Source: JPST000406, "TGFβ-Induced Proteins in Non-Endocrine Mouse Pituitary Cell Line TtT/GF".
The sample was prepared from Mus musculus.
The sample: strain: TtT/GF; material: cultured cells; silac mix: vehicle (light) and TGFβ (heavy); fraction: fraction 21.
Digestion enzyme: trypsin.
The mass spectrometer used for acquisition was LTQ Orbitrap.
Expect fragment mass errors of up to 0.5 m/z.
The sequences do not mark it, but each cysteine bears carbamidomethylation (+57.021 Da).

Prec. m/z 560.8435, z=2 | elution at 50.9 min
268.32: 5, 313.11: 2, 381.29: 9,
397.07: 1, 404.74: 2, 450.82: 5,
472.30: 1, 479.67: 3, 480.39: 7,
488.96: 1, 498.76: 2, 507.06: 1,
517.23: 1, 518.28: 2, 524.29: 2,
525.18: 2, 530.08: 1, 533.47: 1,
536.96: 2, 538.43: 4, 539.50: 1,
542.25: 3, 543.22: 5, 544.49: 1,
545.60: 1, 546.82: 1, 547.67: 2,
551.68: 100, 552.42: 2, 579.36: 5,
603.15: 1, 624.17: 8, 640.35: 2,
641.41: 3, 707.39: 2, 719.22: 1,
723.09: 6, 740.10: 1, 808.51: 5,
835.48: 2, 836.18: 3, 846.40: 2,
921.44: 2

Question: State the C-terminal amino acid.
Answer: Arginine, symbol R.

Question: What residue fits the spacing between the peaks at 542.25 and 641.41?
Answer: For a gap of 99.16, the match is valine (V), with residue mass 99.07.

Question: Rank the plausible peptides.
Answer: QAITQVVISR(+6.02) - 99%

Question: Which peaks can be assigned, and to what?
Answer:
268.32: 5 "y2", 313.11: 2 "?", 381.29: 9 "y3",
397.07: 1 "?", 404.74: 2 "?", 450.82: 5 "?",
472.30: 1 "?", 479.67: 3 "?", 480.39: 7 "y4",
488.96: 1 "?", 498.76: 2 "?", 507.06: 1 "?",
517.23: 1 "?", 518.28: 2 "?", 524.29: 2 "?",
525.18: 2 "?", 530.08: 1 "?", 533.47: 1 "?",
536.96: 2 "?", 538.43: 4 "?", 539.50: 1 "?",
542.25: 3 "b5", 543.22: 5 "?", 544.49: 1 "?",
545.60: 1 "?", 546.82: 1 "?", 547.67: 2 "?",
551.68: 100 "p-H2O^2", 552.42: 2 "?", 579.36: 5 "y5",
603.15: 1 "?", 624.17: 8 "?", 640.35: 2 "?",
641.41: 3 "b6", 707.39: 2 "y6", 719.22: 1 "?",
723.09: 6 "?", 740.10: 1 "?", 808.51: 5 "y7",
835.48: 2 "?", 836.18: 3 "?", 846.40: 2 "?",
921.44: 2 "?"

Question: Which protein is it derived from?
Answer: Sideroflexin-1 (Sfxn1, Q99JR1), residues 224 to 233.